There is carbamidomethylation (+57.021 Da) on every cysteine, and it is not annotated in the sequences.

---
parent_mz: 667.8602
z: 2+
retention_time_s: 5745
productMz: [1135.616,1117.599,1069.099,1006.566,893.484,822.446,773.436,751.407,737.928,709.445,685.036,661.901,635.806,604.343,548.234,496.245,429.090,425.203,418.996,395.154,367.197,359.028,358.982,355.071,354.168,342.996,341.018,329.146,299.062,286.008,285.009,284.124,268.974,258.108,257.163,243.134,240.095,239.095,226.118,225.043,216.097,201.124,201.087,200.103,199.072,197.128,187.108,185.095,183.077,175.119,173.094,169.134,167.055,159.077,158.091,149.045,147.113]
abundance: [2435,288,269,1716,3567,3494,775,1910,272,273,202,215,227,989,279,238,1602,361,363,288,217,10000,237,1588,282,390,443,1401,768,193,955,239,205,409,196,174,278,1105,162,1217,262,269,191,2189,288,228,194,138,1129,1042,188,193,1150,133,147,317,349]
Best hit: AQELAAFSTQLR (prob. 99%)
Modifications: none | Error: +5.1 ppm | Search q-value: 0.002 | Source protein: Citrate synthase (B9G79_15575, A0A1Z3NBN3) | Species: Bdellovibrio bacteriovorus | Observed mass: 1333.706 Da | Residues the ladder does not order: A1-Q2, S8-L11
Fragment assignments: y1-NH3 at 158.09, y1 at 175.12, b2-NH3 at 183.08, b2 at 200.10, internal-EL at 243.13, internal-QE at 258.11, b3 at 329.15, b4-NH3 at 425.20, b5-NH3 at 496.25, y5 at 604.34, y6 at 751.41, y7 at 822.45, y8 at 893.48, y9 at 1006.57, y10-H2O at 1117.60, y10 at 1135.62

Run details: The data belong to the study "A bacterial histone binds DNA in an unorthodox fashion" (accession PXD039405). Recorded for this sample: organism: Bdellovibrio bacteriovorus; material: cells; extract: whole cell extract; method: Q Exactive, HCD, 120 min gradient. Proteins were cut into peptides with trypsin. Fragmented by HCD.